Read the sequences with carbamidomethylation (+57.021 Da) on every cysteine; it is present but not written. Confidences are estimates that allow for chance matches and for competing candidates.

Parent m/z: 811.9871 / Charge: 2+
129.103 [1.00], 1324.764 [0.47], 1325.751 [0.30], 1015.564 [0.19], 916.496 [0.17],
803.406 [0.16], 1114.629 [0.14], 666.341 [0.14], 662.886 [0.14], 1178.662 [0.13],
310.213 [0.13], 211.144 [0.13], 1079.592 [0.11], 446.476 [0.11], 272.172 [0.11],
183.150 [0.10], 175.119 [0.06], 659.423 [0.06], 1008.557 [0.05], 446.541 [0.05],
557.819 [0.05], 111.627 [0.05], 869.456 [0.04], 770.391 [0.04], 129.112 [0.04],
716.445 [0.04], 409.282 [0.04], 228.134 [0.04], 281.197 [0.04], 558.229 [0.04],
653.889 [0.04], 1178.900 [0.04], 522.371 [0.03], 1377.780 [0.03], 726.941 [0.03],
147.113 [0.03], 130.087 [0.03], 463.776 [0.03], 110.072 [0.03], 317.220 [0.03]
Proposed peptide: GLKPIVVLHGYEAVK
ID confidence: 0.99
PTMs: none
Precursor error: +2.5 ppm
Matched intensity: 66%
Bonds covered: 10 of 14
Labelled peaks:
mz,ion
129.103,y1-H2O+
1324.764,y12+
1015.564,y9+
916.496,y8+
803.406,y7+
1114.629,y10+
666.341,y6+
662.886,y12++
310.213,internal-PIV
659.423,internal-PIVVLH
557.819,y10++
409.282,internal-PIVV
281.197,b3-H2O+
653.889,b12++
1377.780,b13+
726.941,y13++
147.113,y1+
130.087,y1-NH3+
110.072,immonium H
317.220,y3+

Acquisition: The sample was obtained from Homo sapiens. Fragmentation: HCD.